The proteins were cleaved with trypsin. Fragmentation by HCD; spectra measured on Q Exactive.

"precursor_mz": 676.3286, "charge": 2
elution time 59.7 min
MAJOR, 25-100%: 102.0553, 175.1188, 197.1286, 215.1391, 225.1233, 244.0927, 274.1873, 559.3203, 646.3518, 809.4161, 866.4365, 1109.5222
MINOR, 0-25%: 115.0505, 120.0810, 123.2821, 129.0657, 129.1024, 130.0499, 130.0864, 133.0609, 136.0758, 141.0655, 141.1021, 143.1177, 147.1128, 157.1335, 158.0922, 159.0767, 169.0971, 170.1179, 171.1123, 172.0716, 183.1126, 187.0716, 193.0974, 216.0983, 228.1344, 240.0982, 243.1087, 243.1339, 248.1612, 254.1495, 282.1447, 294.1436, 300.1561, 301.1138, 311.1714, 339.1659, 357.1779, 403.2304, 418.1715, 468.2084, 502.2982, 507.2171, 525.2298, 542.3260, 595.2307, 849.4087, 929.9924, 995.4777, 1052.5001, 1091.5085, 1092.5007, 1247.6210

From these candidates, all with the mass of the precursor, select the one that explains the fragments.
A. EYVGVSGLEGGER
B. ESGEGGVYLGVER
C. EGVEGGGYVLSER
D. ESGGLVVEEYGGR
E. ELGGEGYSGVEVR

Answer: E

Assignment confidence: 99%
Assigned peaks:
m/z 215.1391: a2
m/z 866.4365: y8
m/z 646.3518: y6
m/z 1109.5222: y11
m/z 244.0927: internal GGE
m/z 559.3203: y5
m/z 225.1233: b2-H2O
m/z 274.1873: y2
m/z 809.4161: y7
m/z 175.1188: y1
m/z 102.0553: a1
m/z 187.0716: internal GE
m/z 403.2304: y3
m/z 1052.5001: y10
m/z 339.1659: b4-H2O
m/z 136.0758: imm. Y
m/z 995.4777: y9
m/z 301.1138: internal GGEG
m/z 282.1447: b3-H2O
m/z 115.0505: internal GG
m/z 243.1339: b2
m/z 143.1177: internal LG-CO
m/z 525.2298: b6-H2O
m/z 171.1123: internal LG
m/z 502.2982: y4
m/z 468.2084: b5-H2O
m/z 158.0922: y1-NH3
m/z 357.1779: b4
m/z 159.0767: internal GE-CO
m/z 228.1344: internal LGG
m/z 849.4087: y8-NH3
m/z 1092.5007: y11-NH3
m/z 300.1561: b3
m/z 1091.5085: y11-H2O